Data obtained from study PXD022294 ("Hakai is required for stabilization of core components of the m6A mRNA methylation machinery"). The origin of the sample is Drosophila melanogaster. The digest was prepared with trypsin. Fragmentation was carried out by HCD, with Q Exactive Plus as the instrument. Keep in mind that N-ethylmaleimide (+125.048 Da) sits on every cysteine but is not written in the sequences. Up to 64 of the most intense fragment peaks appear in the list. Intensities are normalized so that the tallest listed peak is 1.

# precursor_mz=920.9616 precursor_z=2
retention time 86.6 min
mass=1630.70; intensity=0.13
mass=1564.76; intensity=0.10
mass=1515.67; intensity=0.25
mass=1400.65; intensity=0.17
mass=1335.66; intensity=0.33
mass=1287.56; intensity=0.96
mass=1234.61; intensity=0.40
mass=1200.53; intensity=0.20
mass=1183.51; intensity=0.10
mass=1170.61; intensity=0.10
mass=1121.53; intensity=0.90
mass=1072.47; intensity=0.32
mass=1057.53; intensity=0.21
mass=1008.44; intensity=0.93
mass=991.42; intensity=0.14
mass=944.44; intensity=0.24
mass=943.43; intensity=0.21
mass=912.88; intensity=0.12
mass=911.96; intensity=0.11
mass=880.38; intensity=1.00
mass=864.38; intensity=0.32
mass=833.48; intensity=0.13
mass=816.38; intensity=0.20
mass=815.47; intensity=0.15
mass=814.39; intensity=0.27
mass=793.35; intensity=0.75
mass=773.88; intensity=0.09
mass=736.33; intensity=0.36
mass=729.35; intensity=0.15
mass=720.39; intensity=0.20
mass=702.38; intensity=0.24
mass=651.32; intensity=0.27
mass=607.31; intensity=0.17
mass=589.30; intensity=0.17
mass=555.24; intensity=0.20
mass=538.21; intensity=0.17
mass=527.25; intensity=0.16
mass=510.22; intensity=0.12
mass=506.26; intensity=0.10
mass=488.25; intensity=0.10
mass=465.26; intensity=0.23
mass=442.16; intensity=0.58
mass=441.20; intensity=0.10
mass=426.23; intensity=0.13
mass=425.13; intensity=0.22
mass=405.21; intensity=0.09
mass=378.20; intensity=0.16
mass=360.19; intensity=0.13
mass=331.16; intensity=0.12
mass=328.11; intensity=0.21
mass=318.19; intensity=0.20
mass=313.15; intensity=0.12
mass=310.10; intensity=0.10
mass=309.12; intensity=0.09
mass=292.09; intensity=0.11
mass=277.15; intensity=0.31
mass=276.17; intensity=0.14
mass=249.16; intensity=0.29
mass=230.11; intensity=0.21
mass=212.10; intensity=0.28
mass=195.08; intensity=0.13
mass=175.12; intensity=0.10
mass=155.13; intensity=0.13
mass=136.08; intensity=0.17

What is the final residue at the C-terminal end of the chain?
Arginine, symbol R.

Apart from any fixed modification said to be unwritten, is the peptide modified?
Yes: oxidation on M13.

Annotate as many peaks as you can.
175.12 -> y1 +R; 276.17 -> y2 +T; 405.21 -> y3 +E; 736.33 -> y6 +PSM(+15.99); 793.35 -> y7 +G; 880.38 -> y8 +S; 1008.44 -> y9 +Q; 1121.53 -> y10 +L; 1234.61 -> y11 +L; 1335.66 -> y12 +T; 1564.76 -> y14 +TQ; 277.15 -> b2 +YL; 378.20 -> b3 +T; 506.26 -> b4 +Q; 607.31 -> b5 +T; 720.39 -> b6 +L; 833.48 -> b7 +L; 729.35 -> y7-CH4SO; 816.38 -> y8-CH4SO; 944.44 -> y9-CH4SO; 991.42 -> y9-NH3; 1057.53 -> y10-CH4SO; 1170.61 -> y11-CH4SO; 773.88 -> y14-H2O++; 360.19 -> b3-H2O; 488.25 -> b4-H2O; 589.30 -> b5-H2O; 702.38 -> b6-H2O; 815.47 -> b7-H2O; 249.16 -> a2; 911.96 -> precursor-H2O++; 212.10 -> int TQ-H2O; 230.11 -> int TQ; 313.15 -> int TQT-H2O; 331.16 -> int TQT; 136.08 -> Y immonium

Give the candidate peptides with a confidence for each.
{"YLTQTLLQSGPSM(+15.99)ETR": "99%"}

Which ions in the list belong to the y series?
y1, y2, y3, y6, y7, y8, y9, y10, y11, y12 and y14.